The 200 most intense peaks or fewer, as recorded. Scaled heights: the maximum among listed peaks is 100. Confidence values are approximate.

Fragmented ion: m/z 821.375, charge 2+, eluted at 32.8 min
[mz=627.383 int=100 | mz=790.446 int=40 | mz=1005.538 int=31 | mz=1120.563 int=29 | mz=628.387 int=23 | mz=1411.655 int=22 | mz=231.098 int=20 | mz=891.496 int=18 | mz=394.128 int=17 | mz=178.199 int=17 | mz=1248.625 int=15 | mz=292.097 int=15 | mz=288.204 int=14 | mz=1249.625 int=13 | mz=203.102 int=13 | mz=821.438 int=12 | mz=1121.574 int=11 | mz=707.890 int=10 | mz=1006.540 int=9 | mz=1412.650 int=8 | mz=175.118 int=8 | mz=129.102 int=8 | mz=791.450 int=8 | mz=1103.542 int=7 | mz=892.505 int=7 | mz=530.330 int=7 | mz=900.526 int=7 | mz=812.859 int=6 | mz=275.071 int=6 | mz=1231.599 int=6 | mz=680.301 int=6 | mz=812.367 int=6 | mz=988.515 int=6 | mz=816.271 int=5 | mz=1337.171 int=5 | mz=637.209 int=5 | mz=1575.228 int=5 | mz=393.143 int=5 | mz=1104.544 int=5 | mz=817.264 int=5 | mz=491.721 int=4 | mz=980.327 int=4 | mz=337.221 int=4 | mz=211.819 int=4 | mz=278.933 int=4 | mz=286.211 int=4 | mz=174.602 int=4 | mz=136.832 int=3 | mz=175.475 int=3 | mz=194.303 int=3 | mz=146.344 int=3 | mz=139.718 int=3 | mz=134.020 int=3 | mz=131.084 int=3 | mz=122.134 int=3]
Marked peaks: y1 175.118, a2 203.102, b2 231.098, y2 288.204, M(+31.99)Q internal 292.097, b3 394.128, y4 530.330, y5 627.383, y5 13C 628.387, b5 637.209, y6 790.446, y6 13C 791.450, parent-18^2 812.367, parent-17^2 812.859, y7 891.496, y7 13C 892.505, y8-17 988.515, y8 1005.538, y8 13C 1006.540, y9-17 1103.542, y9-17 13C 1104.544, y9 1120.563, y9 13C 1121.574, y10-17 1231.599, y10 1248.625, y10 13C 1249.625, y11 1411.655, y11 13C 1412.650
Match: TEM(+31.99)QDNTYPEILR (90%)
PTMs: dioxidation on M3
Molecular formula: C68H108N18O27S
Calculated monoisotopic mass: 1640.7352 Da
Bond coverage: 10 of 12
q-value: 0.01
Observed mass: 1640.735 Da
Order not shown by the fragments: T1-E2, E10-I11

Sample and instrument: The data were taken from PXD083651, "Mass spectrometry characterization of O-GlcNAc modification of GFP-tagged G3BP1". The study covers Homo sapiens and Rattus norvegicus. Adenoviral EGFP-G3BP1 in H9c2 cells, GFP-Trap immunoprecipitation, SDS-PAGE, excised ~79 kDa doublet (bands a-b), in-gel trypsin digestion, C18 desalting; nanoLC on Orbitrap Fusion Lumos, data-dependent HCD-triggered EThcD (HexNAc oxonium ion triggered). Sample details: strain: H9c2; material: cardiomyoblast cells, GFP-Trap eluate gel band; genotype: overexpression of human EGFP-G3BP1 (adenovirus); dose: MOI 50; time: 24 h after transduction; medium: DMEM with 10% fetal bovine serum; extract: GFP-Trap pull-down, in-gel trypsin digest; fraction: gel bands a-b (~79 kDa doublet). enzyme=trypsin. Run on Orbitrap Fusion Lumos, fragmented with HCD.